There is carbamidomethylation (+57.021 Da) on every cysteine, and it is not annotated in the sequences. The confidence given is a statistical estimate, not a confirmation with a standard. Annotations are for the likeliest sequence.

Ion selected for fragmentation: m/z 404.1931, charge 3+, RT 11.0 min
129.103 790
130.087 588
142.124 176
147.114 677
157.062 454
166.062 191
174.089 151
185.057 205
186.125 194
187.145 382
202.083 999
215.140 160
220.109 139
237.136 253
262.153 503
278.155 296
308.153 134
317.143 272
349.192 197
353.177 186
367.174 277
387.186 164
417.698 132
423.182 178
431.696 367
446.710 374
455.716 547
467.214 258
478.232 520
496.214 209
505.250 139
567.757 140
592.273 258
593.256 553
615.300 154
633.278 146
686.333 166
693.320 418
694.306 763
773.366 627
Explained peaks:
147.114 → y1 +K
278.155 → y2 +M
349.192 → y3 +A
478.232 → y4 +E
615.300 → y5 +H
308.153 → y5++
686.333 → y6 +A
773.366 → y7 +S
387.186 → y7++
455.716 → y8++ +H
505.250 → y9++ +V
202.083 → b2 +SN
367.174 → b7++
431.696 → b8++ +E
467.214 → b9++ +A
129.103 → y1-H2O
130.087 → y1-NH3
446.710 → y8-H2O++
185.057 → b2-NH3
423.182 → b8-NH3++
174.089 → a2
237.136 → internal VH
Call: SNVHSAHEAMK
Posterior probability: 0.99
Calculated monoisotopic mass: 1209.5561 Da; Precursor error: +1.2 ppm; Observed mass: 1209.557 Da; Residues whose order the peaks leave open: S1-N2

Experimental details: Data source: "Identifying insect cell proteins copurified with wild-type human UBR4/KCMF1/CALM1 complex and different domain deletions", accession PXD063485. The sample derives from Trichoplusia ni. Conditions of this sample: strain: High Five cells; material: purified recombinant human UBR4/KCMF1/CALM1 complex with copurified insect proteins; extract: HisTrap affinity and size-exclusion purification. The digesting enzyme was trypsin. Which instrument and fragmentation? Orbitrap Exploris 480 and HCD.